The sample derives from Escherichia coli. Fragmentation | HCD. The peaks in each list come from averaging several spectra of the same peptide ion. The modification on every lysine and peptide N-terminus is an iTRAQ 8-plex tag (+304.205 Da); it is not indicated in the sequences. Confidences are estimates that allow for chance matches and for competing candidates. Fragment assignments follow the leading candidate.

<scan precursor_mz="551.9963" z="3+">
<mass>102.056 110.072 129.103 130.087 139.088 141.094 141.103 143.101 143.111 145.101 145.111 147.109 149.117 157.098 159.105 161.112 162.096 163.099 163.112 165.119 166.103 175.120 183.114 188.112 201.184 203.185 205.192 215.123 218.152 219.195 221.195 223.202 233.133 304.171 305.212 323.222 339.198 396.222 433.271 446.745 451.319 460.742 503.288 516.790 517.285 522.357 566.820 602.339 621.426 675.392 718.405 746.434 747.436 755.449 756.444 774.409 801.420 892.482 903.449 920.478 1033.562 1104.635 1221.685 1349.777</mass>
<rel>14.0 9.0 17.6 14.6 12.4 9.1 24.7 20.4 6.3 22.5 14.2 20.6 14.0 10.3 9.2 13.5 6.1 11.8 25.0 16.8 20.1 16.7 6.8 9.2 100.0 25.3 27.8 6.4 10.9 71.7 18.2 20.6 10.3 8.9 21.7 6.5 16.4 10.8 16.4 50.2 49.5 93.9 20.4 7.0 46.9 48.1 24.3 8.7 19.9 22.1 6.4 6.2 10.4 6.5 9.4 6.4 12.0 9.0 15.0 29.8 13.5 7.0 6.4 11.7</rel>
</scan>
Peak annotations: 102.056 imm. E; 305.212 intact tag; 339.198 b(3)++; 396.222 b(4)++; 451.319 y(1); 460.742 b(5)++; 517.285 b(6)++; 522.357 y(2); 566.820 b(7)++; 602.339 b(8)++; 621.426 y(3); 774.409 b(4)-NH3; 892.482 a(5); 903.449 b(5)-NH3; 920.478 b(5); 1033.562 b(6)
Leading candidate: TRDNEIVAK [99%]
Modifications: only the fixed ones
Chemical formula: C57[13C]14H124N20[15N]2O22
Backbone bonds with an ion: 6 of 8
Protein match: Large ribosomal subunit protein bL17 (rplQ, P0AG44)
Location: 70-78
Organism: Escherichia coli